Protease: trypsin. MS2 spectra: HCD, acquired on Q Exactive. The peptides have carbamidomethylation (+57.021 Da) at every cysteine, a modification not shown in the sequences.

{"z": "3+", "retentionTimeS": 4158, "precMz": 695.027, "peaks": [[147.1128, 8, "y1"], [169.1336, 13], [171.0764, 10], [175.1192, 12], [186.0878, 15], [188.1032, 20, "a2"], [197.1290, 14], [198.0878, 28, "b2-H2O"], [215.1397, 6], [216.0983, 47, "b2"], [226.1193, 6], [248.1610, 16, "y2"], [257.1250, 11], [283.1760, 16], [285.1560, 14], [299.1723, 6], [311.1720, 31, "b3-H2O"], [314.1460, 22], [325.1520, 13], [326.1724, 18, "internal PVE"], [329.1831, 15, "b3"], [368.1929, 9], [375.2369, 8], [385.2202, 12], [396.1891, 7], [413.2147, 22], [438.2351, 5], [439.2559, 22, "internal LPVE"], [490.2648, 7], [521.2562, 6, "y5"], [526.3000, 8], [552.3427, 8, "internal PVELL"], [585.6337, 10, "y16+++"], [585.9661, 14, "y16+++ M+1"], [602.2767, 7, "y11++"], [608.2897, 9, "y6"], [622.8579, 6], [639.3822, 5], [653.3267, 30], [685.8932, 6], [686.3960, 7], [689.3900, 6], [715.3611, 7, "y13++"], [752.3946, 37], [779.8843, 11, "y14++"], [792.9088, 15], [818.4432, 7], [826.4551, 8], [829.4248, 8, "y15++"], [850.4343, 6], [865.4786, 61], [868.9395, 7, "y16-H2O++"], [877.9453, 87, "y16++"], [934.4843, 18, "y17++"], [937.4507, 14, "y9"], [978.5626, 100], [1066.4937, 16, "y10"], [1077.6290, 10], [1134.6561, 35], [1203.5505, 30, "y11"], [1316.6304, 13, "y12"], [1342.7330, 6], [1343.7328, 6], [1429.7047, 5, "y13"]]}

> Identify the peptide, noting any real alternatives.
- NTLPVELLHESELSGSETK - 99%